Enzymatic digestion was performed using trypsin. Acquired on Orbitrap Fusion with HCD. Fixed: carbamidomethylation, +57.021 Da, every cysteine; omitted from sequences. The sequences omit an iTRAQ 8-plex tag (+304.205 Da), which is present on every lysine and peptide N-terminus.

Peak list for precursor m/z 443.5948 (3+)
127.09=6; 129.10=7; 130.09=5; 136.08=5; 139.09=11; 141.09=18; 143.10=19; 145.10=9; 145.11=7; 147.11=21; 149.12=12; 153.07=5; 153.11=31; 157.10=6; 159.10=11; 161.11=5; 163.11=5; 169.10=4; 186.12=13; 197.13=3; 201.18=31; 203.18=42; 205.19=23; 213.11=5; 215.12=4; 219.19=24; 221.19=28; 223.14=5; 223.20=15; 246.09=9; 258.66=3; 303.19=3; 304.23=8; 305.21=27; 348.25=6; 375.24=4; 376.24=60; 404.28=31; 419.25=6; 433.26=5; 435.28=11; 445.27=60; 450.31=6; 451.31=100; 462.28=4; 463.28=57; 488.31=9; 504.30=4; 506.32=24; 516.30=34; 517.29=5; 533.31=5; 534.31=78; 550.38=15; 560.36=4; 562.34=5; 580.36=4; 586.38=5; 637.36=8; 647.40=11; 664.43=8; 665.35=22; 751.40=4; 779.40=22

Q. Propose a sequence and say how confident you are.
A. ASAMNVK
Confidence: 0.99

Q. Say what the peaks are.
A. 305.21 [intact tag], 348.25 [a1+], 376.24 [b1+], 435.28 [a2+], 445.27 [b2-H2O+], 451.31 [y1+], 463.28 [b2+], 506.32 [a3+], 516.30 [b3-H2O+], 534.31 [b3+], 550.38 [y2+], 637.36 [a4+], 647.40 [y3-NH3+], 665.35 [b4+], 751.40 [a5+], 779.40 [b5+]

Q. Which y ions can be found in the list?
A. y1 and y2.

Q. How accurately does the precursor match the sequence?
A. Expected m/z 443.5987; deviation -8.8 ppm.